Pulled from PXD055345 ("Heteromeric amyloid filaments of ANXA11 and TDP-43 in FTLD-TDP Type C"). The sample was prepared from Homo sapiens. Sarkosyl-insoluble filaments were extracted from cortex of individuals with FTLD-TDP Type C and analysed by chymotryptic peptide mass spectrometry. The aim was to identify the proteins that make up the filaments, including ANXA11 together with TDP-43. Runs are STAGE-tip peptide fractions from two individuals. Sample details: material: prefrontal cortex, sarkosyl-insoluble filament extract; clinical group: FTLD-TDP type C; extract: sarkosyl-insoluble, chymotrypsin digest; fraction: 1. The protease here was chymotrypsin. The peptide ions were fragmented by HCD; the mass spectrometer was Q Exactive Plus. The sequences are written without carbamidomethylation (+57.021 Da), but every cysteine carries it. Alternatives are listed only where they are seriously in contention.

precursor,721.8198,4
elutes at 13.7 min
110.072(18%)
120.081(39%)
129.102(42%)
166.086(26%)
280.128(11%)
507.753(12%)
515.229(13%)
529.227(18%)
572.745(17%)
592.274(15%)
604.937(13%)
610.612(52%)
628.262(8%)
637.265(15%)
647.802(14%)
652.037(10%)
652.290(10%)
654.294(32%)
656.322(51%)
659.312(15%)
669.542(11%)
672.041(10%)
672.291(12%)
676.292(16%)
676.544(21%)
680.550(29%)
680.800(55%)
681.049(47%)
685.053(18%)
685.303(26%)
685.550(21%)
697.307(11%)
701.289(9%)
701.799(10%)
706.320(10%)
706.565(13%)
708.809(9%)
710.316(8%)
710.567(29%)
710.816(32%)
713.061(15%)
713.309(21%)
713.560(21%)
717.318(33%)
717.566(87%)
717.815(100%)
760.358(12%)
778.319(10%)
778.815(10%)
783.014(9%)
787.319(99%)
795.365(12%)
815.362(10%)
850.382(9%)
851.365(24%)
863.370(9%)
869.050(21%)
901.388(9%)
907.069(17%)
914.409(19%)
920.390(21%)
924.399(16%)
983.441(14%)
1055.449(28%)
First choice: RAESSQTCHSEQGDKKMEEKNSGNF (confidence 0.99)
Modified residues: only the fixed ones | Chemical formula: C114H182N38O46S2 | Calculated monoisotopic mass: 2883.2512 Da | Error: -0.4 ppm | Matched intensity: 60% | Bond coverage: 15 of 24 | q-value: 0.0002 | From protein: ATP-dependent DNA helicase Q1 (RECQL, P46063) | Position in protein: 599-623 | Species: Homo sapiens | Order not shown by the fragments: R1-Q6, G13-D14, E19-K20, N21-G23
What each peak is: 166.086: y1; 280.128: y2; 795.365: y7; 924.399: y8; 1055.449: y9; 592.274: y10++; 656.322: y11++; 914.409: y16++; 659.312: b6; 760.358: b7; 920.390: b8; 529.227: b9++; 572.745: b10++; 637.265: b11++; 701.289: b12++; 787.319: b14++; 851.365: b15++; 610.612: b16+++; 654.294: b17+++; 697.307: b18+++; 783.014: b20+++; 869.050: b23+++; 907.069: b24+++; 647.802: y11-NH3++; 628.262: b11-H2O++; 778.319: b14-H2O++; 717.318: precursor-H2O++++; 717.566: precursor-NH3++++; 110.072: imm. H; 120.081: imm. F; 717.815: precursor-NH3++++ M+1; 778.815: b14-H2O++ M+1